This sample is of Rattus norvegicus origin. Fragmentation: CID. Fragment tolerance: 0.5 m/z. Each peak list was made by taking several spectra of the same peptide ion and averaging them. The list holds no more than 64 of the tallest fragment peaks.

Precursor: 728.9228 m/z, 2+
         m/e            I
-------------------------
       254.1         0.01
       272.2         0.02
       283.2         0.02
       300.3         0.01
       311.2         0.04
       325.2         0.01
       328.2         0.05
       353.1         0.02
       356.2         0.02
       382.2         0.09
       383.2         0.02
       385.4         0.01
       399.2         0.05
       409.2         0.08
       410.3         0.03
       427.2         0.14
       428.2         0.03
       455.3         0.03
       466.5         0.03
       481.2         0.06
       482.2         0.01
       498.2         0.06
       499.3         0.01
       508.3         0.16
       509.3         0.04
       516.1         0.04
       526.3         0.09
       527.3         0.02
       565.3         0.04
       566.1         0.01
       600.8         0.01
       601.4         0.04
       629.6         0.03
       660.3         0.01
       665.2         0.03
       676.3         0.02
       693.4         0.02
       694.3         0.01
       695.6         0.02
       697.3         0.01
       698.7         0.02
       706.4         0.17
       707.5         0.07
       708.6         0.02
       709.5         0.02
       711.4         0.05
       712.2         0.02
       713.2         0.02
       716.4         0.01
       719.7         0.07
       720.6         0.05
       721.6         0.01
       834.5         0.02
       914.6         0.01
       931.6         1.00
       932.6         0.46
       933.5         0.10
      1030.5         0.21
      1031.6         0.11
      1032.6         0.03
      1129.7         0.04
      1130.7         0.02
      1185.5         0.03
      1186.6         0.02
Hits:
* AGAGAVVPKPSHLPR - 0.99
Formula: C65H109N21O17
Residues whose order the peaks leave open: A1-A3, G4-A5, P8-K9, P10-L13, P14-R15
Peak assignments:
272.2 → y2
706.4 → y6
931.6 → y8
466.5 → y8 2+
1030.5 → y9
1129.7 → y10
565.3 → y10 2+
629.6 → y12 2+
328.2 → b5
427.2 → b6
526.3 → b7
409.2 → b6-H2O
508.3 → b7-H2O
399.2 → a6
428.2 → b6 M+1
527.3 → b7 M+1
707.5 → y6 M+1
932.6 → y8 M+1
1031.6 → y9 M+1
1130.7 → y10 M+1